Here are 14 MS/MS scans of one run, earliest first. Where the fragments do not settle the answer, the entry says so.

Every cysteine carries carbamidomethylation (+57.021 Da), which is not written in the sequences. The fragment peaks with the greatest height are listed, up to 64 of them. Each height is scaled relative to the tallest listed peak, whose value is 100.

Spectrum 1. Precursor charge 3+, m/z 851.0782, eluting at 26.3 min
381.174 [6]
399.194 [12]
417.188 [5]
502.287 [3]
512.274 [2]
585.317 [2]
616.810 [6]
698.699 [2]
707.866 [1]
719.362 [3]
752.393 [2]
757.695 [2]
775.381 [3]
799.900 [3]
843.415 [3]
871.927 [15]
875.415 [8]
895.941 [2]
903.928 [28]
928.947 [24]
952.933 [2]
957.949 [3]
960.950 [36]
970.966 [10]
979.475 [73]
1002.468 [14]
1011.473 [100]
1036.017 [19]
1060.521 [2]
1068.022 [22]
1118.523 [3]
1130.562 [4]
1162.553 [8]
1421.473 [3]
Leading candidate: LDSTITNGSNNTTGPM[Oxidation]RPIESSSR 0.90
Modifications: oxidation on M16
Cleavages seen: 6 of 23
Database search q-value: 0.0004
Fragment annotation: {"y19^2": 1011.47, "y19-CH4SO^2": 979.48, "y18^2": 960.95, "y17^2": 903.93, "y18-CH4SO^2": 928.95, "y20^2": 1068.02, "y20-CH4SO^2": 1036.02, "y17-CH4SO^2": 871.93, "y19-H2O^2": 1002.47, "y16^2": 875.42, "y11^2": 616.81, "y16-CH4SO^2": 843.42, "b5-H2O": 512.27, "y9-H2O": 1060.52}

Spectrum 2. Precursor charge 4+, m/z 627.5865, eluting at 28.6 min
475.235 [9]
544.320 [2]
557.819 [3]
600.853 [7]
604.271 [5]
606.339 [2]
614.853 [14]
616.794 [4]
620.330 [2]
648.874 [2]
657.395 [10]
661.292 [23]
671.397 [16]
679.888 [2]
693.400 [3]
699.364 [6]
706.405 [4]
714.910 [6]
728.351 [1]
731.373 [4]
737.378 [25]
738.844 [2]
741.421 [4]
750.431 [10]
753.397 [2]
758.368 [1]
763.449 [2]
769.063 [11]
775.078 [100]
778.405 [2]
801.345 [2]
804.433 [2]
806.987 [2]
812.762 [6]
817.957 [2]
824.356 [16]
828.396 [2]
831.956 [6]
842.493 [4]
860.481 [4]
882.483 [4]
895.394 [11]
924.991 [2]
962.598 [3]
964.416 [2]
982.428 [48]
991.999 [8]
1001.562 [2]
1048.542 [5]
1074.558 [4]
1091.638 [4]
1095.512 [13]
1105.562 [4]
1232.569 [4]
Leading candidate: AILNLSLRHKEHISAYGEGNER 0.99
Modifications: none
Cleavages seen: 14 of 21
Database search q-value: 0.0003
Fragment annotation: {"y20^3": 775.08, "y9": 982.43, "y19^3": 737.38, "y6": 661.29, "y7": 824.36, "y10": 1095.51, "y8": 895.39, "y4": 475.24, "y17^2": 992.00, "y18^3": 699.36, "y21^3": 812.76, "y5": 604.27, "y18^2": 1048.54, "b15^2": 842.49, "y11": 1232.57, "y19^2": 1105.56, "y11^2": 616.79, "b21^3": 778.41, "y9-H2O": 964.42, "b13^2": 763.45}

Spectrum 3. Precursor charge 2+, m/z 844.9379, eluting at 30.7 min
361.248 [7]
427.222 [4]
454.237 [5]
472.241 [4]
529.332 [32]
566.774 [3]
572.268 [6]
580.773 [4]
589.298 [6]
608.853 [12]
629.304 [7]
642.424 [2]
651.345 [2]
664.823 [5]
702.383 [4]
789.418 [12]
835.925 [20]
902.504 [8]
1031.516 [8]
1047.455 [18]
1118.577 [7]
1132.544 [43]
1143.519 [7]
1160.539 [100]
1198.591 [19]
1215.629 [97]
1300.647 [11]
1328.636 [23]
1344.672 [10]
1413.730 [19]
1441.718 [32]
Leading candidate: NNEDYRSPAIPALTK 0.90
Modifications: none
Cleavages seen: 6 of 14
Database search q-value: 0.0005
Fragment annotation: {"b10": 1160.54, "a10": 1132.54, "b13": 1441.72, "y5": 529.33, "b12": 1328.64, "p-H2O^2": 835.93, "a13": 1413.73, "b9": 1047.46, "y11^2": 608.85, "b10-NH3": 1143.52, "b11^2": 629.30, "y3": 361.25, "b10-NH3^2": 572.27, "b12^2": 664.82, "b10^2": 580.77, "y6": 642.42}
Another precursor seems to contribute: IGATEPSELSIQENAK/2 at m/z 843.93, with b5 472.24, y5 589.30, y6 702.38, y7 789.42, y8 902.50, y10 1118.58, y11 1215.63, y12 1344.67

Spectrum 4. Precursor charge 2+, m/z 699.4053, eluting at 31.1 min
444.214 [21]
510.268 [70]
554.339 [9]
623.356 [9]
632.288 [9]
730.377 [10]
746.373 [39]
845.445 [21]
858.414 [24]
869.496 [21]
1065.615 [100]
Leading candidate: GFKPVFVIPHEK 0.90
Modifications: none
Cleavages seen: 4 of 11
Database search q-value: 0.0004
Fragment annotation: {"y9": 1065.62, "y4": 510.27, "y7": 869.50, "y5": 623.36}

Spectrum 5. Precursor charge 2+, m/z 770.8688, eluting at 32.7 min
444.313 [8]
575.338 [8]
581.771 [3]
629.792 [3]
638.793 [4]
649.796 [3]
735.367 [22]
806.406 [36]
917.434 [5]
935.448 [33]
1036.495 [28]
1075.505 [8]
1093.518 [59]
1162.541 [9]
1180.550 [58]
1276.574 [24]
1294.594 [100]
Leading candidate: FVNSGTEACMGVLR 0.99
Modifications: only the fixed ones
Cleavages seen: 8 of 13
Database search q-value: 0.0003
Fragment annotation: {"y12": 1294.59, "y10": 1093.52, "y11": 1180.55, "y7": 806.41, "y8": 935.45, "y9": 1036.50, "y12-H2O": 1276.57, "y6": 735.37, "y11-H2O": 1162.54, "y5": 575.34, "y10-H2O": 1075.51, "y8-H2O": 917.43, "y12-H2O^2": 638.79, "y11-H2O^2": 581.77}

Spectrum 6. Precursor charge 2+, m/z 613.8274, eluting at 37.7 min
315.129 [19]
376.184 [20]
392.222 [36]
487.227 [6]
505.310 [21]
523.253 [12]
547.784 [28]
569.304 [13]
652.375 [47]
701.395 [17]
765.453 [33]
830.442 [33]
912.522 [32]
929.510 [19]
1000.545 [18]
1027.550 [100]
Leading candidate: AQDFLFISGTK 0.90
Modifications: none
Cleavages seen: 4 of 10
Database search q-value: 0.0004
Fragment annotation: {"y9": 1027.55, "y6": 652.38, "y7": 765.45, "y8": 912.52, "b3": 315.13, "y10-H2O^2": 569.30}

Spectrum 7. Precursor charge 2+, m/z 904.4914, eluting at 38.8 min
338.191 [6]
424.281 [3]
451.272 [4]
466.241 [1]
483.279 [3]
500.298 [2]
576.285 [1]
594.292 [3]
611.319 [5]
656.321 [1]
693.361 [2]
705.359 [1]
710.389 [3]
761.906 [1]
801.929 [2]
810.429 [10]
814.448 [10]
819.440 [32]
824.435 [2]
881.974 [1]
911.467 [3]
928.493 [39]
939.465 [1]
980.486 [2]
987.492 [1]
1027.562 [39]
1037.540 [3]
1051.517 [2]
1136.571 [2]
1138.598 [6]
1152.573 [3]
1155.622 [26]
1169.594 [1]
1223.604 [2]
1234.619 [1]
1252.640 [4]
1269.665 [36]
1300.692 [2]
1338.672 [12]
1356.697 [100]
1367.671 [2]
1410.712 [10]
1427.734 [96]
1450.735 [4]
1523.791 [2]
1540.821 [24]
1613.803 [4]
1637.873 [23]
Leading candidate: GIPLASNQVNYSLIYR 0.99
Modifications: none
Cleavages seen: 10 of 15
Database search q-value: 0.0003
Fragment annotation: {"y11": 1356.70, "y12": 1427.73, "y8": 1027.56, "y7": 928.49, "y10": 1269.67, "y14^2": 819.44, "y9": 1155.62, "y13": 1540.82, "y14": 1637.87, "y6": 814.45, "y12-NH3": 1410.71, "y14-H2O^2": 810.43, "y9-NH3": 1138.60, "int PLASNQ": 611.32, "y3": 451.27, "y10-NH3": 1252.64, "y7-NH3": 911.47, "y13-NH3": 1523.79, "y13-H2O^2": 761.91, "y12-H2O^2": 705.36}

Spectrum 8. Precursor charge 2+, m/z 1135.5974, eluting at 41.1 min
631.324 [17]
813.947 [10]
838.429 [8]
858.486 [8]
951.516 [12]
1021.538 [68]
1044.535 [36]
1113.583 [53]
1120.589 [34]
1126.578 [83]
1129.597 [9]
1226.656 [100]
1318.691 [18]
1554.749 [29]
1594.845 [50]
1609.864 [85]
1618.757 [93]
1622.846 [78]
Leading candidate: [Gln->pyro-Glu]-QQLYQPFRPPSSPIPTQFR 0.90
Modifications: cyclisation to pyroglutamate on the N-terminus
Cleavages seen: 5 of 18
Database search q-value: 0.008
Fragment annotation: {"y11": 1226.66, "y14-NH3": 1609.86, "p-H2O^2": 1126.58, "b14": 1622.85, "a14": 1594.85, "b8": 1044.54, "y5-NH3": 631.32, "y14^2": 813.95, "y10": 1129.60, "y7": 858.49}

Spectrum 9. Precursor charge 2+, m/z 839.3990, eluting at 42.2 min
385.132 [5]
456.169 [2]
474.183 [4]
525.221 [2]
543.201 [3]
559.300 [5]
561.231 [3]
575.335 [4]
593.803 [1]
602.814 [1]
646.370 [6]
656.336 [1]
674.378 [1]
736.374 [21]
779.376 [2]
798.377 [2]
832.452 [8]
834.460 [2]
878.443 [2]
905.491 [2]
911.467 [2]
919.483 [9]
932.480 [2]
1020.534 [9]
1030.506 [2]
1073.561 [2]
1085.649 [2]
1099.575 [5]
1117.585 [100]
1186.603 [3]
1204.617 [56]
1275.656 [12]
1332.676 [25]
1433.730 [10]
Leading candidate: DETGASPTSWAIWTR 0.99
Modifications: none
Cleavages seen: 10 of 14
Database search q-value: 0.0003
Fragment annotation: {"y9": 1117.59, "y10": 1204.62, "y12": 1332.68, "y11": 1275.66, "y13": 1433.73, "y8": 1020.53, "y7": 919.48, "y6": 832.45, "y5": 646.37, "y9^2": 559.30, "y9-H2O": 1099.58, "y4": 575.34, "b5": 474.18, "y10-H2O": 1186.60, "y10^2": 602.81, "y10-H2O^2": 593.80}

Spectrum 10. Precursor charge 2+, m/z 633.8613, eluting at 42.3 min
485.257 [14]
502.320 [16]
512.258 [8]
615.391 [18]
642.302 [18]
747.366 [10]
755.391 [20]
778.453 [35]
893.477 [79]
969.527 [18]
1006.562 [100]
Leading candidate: FLIDYIQNLK 0.90
Modifications: none
Cleavages seen: 4 of 9
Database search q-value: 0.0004
Fragment annotation: {"y8": 1006.56, "b7": 893.48, "y6": 778.45, "y5": 615.39}

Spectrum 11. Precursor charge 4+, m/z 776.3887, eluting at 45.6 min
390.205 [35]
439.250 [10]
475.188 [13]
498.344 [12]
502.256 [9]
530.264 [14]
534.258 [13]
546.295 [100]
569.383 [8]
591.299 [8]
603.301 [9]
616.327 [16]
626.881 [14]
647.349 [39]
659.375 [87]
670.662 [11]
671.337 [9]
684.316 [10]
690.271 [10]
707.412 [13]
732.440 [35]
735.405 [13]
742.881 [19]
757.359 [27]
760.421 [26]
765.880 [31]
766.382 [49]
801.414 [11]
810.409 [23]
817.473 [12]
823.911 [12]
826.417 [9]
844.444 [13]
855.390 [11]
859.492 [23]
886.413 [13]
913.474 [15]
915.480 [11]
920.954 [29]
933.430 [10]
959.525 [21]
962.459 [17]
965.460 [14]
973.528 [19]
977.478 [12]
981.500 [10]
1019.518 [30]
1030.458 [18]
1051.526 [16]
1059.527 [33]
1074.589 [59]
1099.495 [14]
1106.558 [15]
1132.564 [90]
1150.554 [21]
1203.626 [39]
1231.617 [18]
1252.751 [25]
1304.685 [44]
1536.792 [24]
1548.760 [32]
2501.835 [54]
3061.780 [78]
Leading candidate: LAFSEVLSSDTVFSAPM[Oxidation]TETNSLLGVDQK 0.90
Modifications: oxidation on M17
Cleavages seen: 13 of 28
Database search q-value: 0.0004
Fragment annotation: {"y5": 546.30, "b11-H2O": 1132.56, "y6": 659.38, "y10": 1074.59, "y14-NH3^2": 766.38, "y12": 1304.69, "y11": 1203.63, "b6": 647.35, "y3": 390.21, "y14": 1548.76, "y14-H2O^2": 765.88, "b7": 760.42, "y8": 859.49, "y15^2": 810.41, "b11": 1150.55, "y9": 973.53, "b12-H2O": 1231.62, "b5-H2O": 530.26, "int PM[Oxidation]TE": 475.19}

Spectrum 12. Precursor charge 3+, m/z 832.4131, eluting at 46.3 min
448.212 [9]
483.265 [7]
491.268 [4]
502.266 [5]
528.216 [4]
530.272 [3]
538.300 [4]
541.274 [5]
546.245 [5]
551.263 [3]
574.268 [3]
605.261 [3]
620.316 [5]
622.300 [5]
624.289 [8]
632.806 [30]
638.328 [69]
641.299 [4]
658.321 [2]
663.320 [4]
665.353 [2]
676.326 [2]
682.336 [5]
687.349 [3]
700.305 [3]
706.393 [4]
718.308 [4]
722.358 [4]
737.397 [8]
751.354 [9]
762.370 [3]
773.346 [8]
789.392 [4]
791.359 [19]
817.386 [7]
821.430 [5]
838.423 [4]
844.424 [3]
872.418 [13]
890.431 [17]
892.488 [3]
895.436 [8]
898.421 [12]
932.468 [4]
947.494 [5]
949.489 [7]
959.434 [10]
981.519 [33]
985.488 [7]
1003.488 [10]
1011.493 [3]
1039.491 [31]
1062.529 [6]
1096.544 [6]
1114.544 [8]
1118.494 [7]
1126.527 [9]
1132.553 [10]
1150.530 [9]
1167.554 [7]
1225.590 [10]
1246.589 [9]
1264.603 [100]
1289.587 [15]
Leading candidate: QDAFTLDVLEVPQGSGSGFVWDK 0.90
Modifications: none
Cleavages seen: 10 of 22
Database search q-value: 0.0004
Fragment annotation: {"y12": 1264.60, "y10": 1039.49, "y12^2": 632.81, "b7": 791.36, "b8": 890.43, "b8-H2O": 872.42, "b10": 1132.55, "y3": 448.21, "y11-NH3": 1150.53, "y12-H2O": 1246.59, "y12-NH3^2": 624.29, "b7-H2O": 773.35, "y8": 895.44, "b10-H2O": 1114.54, "b9-H2O": 985.49, "y11": 1167.55, "y13^2": 682.34, "y7": 838.42, "y16-NH3^2": 844.42, "y4-NH3": 530.27, "b6-H2O": 658.32, "b6": 676.33}
Another precursor seems to contribute: EFVYDLFEAATGM[Oxidation]R/2 at m/z 832.89, with y5 551.26, y6 622.30, y9 1011.49, y10 1126.53, y11 1289.59

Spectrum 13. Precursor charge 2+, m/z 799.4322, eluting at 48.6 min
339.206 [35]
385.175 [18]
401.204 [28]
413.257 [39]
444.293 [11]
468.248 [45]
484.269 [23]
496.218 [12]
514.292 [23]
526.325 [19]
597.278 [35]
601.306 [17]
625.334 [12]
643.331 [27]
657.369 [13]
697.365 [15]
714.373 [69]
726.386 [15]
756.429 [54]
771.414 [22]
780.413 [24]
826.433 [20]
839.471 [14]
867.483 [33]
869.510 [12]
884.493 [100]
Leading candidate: AVLELMNLPQIEEV 0.90
Modifications: none
Cleavages seen: 4 of 13
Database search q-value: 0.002
Fragment annotation: {"b8": 884.49, "y6": 714.37, "int PQIE": 468.25, "int LPQ": 339.21, "b7": 771.41, "b5": 526.33, "b6": 657.37}

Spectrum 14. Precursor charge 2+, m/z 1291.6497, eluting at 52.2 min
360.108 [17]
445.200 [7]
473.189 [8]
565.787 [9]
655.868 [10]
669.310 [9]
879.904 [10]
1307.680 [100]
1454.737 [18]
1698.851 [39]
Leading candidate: DEDIVTLVDQFPGQSIDFFGALR 0.60
Fragment annotation: {"y12": 1307.68, "y13": 1454.74, "b3": 360.11, "b4": 473.19}

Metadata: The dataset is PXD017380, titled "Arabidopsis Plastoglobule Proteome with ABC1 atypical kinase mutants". Sample: Arabidopsis thaliana. The study asks how loss of ABC1 atypical kinases changes the protein composition of chloroplast plastoglobules and thylakoids in Arabidopsis. Wild type and null mutants abc1k1, abc1k3 and abc1k6 were grown on soil, and plastoglobule and thylakoid proteins were separated on two gels (biological replicates). Each lane was cut into gel slices and analysed by label-free LC-MS/MS. Conditions of this sample: strain: Col-0; time: 2.5 weeks growth; medium: soil, 16 hour photoperiod. Digested with trypsin. Analysis was carried out on Q Exactive.